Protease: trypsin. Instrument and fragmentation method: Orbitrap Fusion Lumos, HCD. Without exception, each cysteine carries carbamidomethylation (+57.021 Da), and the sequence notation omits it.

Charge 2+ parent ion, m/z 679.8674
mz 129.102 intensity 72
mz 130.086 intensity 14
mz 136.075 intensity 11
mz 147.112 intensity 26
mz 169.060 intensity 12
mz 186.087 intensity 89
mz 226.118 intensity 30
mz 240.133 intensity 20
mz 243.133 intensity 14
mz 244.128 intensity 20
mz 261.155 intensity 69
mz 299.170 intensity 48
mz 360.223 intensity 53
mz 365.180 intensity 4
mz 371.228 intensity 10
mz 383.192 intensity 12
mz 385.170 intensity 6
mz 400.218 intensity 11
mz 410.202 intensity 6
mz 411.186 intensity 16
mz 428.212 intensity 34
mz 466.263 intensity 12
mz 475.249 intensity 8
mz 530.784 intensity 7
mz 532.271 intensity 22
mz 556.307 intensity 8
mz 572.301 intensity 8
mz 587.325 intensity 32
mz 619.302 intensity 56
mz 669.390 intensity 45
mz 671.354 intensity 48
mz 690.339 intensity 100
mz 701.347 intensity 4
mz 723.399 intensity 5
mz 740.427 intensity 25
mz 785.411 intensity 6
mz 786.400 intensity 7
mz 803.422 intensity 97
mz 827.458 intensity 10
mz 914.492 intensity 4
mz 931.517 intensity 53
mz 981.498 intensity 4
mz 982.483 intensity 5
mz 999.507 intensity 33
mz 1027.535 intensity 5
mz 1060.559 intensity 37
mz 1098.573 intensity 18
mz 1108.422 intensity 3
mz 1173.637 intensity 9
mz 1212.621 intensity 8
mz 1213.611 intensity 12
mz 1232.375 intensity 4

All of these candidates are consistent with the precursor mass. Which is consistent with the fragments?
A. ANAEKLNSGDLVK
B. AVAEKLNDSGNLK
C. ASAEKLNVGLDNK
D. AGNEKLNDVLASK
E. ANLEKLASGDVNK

E. Looking at matched b and y ions, we get 5 for A, 2 for B, 4 for C, 2 for D and 24 for E.

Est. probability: 99%
Peak labels: 129.102 (y1-H2O); 130.086 (y1-NH3); 147.112 (y1); 169.060 (b2-NH3); 186.087 (b2); 243.133 (int LE); 244.128 (y2-NH3); 261.155 (y2); 299.170 (b3); 360.223 (y3); 371.228 (int LEK); 400.218 (a4); 410.202 (b4-H2O); 411.186 (b4-NH3); 428.212 (b4); 466.263 (y9++); 475.249 (y4); 530.784 (y10++); 532.271 (y5); 556.307 (b5); 587.325 (y11++); 619.302 (y6); 669.390 (b6); 671.354 (precursor-NH3++); 690.339 (y7); 723.399 (b7-NH3); 740.427 (b7); 785.411 (y8-H2O); 786.400 (y8-NH3); 803.422 (y8); 827.458 (b8); 914.492 (y9-NH3); 931.517 (y9); 981.498 (b10-H2O); 982.483 (b10-NH3); 999.507 (b10); 1060.559 (y10); 1098.573 (b11); 1173.637 (y11); 1212.621 (b12)